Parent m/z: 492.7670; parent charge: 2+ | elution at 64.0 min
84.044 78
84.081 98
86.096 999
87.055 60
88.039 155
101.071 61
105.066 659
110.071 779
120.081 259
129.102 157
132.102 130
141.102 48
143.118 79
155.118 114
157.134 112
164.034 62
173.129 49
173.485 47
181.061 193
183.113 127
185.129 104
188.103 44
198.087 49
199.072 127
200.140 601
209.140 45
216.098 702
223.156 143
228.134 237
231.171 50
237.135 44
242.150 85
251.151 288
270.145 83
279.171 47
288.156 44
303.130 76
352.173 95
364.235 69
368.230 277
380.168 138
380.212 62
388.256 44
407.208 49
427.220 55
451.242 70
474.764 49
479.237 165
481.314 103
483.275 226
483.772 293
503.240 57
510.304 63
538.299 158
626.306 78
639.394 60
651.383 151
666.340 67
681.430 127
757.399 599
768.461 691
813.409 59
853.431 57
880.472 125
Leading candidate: NLGNAHVFL
Assignment confidence: 90%
Calculated monoisotopic mass: 983.5189 Da
Precursor mass error: +0.6 ppm
Explained intensity: 36%
Bonds covered: 3 of 8
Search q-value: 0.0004
Measured neutral mass: 983.519 Da
Residues whose order the peaks leave open: N1-L2, G3-V7
Marked peaks:
y1: 132.102
y2: 279.171
y7: 757.399
b2: 228.134
b8: 853.431
b8^2: 427.220
a1: 87.055
a2: 200.140
internal-GNAH: 380.168
L/I immonium: 86.096
H immonium: 110.071
F immonium: 120.081
Probably mixed in: SQSSLIHLV (2+), giving b2 216.098, y2 231.171, b3 303.130, y3 368.230, y4 481.314, y6 681.430, y7 768.461

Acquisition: Sampled organism(s): Homo sapiens. The sample: run type: fraction series; strain: SK-N-MC expressing HLA-A*02:01; material: cells; health: Ewing sarcoma; treatment: interferon gamma; dose: 100 IU/mL; time: 24 h; extract: HLA class I peptides (bb7.2 immunoprecipitation); fraction: 3. The peptides went into the measurement without being digested by a protease. Instrument: Orbitrap Fusion, HCD.